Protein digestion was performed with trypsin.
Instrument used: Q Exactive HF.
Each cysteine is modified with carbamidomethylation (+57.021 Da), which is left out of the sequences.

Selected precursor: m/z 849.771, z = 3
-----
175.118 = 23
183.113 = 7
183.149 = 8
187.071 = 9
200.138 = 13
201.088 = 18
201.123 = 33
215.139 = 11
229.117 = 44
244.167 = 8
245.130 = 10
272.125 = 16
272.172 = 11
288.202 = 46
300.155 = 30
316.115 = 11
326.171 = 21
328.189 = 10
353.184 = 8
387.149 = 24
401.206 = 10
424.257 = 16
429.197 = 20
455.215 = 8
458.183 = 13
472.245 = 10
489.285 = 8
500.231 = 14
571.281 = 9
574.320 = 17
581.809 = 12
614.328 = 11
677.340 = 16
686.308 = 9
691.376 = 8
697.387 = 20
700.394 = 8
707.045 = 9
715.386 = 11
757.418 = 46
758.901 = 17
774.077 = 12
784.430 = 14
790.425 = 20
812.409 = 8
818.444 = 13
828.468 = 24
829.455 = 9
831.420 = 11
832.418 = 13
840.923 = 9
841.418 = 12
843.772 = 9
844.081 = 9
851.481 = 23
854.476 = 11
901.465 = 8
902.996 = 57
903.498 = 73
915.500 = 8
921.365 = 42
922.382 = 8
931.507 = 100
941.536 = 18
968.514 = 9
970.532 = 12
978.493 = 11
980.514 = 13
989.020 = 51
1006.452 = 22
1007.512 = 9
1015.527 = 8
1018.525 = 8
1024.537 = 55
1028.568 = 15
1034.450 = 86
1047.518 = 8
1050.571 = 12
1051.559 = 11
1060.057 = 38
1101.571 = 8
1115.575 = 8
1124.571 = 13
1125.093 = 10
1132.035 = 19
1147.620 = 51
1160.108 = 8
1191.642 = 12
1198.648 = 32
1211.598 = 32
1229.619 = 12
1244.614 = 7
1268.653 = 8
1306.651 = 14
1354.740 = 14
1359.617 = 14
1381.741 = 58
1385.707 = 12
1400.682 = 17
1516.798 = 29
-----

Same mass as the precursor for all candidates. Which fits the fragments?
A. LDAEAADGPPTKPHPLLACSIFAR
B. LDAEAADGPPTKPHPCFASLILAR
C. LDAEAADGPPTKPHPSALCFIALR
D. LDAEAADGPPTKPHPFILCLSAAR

The answer is D. b and y ion matches: 21 for A, 21 for B, 22 for C and 24 for D.

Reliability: 0.99
Interpreted peaks:
175.118: y1 +R
677.340: y6
790.425: y7 +L
903.498: y8 +I
1050.571: y9 +F
1147.620: y10 +P
574.320: y10²⁺
1381.741: y12 +PH
691.376: y12²⁺
854.476: y15²⁺ +PTK
902.996: y16²⁺ +P
931.507: y17²⁺ +G
989.020: y18²⁺ +D
1024.537: y19²⁺ +A
1060.057: y20²⁺ +A
1124.571: y21²⁺ +E
1160.108: y22²⁺ +A
229.117: b2 +LD
300.155: b3 +A
429.197: b4 +E
500.231: b5 +A
571.281: b6 +A
686.308: b7 +D
1400.682: b14
980.514: y18-NH3²⁺
1015.527: y19-H2O²⁺
1051.559: y20-NH3²⁺
1115.575: y21-H2O²⁺
201.123: a2
843.772: parent-H2O³⁺
844.081: parent-NH3³⁺
187.071: DA internal
201.088: AE internal
245.130: PF internal
272.125: AEA internal
316.115: DAE internal
353.184: GPPT internal
387.149: DAEA internal
424.257: PPTK internal